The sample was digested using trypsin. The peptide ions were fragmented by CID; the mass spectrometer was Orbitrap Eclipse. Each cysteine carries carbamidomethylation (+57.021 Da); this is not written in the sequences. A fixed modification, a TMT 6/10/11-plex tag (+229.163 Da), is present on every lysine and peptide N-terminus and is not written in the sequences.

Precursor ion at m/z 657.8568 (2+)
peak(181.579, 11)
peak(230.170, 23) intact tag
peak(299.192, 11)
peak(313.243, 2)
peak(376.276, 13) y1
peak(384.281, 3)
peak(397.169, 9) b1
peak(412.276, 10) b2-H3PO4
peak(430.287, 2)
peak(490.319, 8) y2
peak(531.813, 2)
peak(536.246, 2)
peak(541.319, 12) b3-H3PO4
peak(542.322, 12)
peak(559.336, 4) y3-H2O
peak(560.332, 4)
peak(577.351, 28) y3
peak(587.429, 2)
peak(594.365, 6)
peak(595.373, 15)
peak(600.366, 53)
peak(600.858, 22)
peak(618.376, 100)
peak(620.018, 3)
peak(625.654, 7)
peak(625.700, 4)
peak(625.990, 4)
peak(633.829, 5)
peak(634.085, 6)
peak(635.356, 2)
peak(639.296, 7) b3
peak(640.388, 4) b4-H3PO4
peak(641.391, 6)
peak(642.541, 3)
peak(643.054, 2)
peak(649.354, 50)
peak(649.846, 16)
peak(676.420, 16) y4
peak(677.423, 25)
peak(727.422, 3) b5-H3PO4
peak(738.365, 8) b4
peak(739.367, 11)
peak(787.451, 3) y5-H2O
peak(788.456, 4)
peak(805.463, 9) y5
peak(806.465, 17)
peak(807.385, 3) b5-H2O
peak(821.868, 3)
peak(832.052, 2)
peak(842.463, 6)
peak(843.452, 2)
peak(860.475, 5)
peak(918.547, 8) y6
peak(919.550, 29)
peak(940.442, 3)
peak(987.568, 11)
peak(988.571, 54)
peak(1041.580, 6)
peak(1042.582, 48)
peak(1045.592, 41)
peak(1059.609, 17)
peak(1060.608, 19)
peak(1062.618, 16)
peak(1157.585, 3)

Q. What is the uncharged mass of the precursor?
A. Neutral mass = 2 × (m/z − 1.00728) = 1313.699 Da.

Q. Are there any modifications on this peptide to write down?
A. Yes, the peptide has phosphorylation on S1.

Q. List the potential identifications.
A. S[+79.9663]LEVSNK
Est. probability: 0.99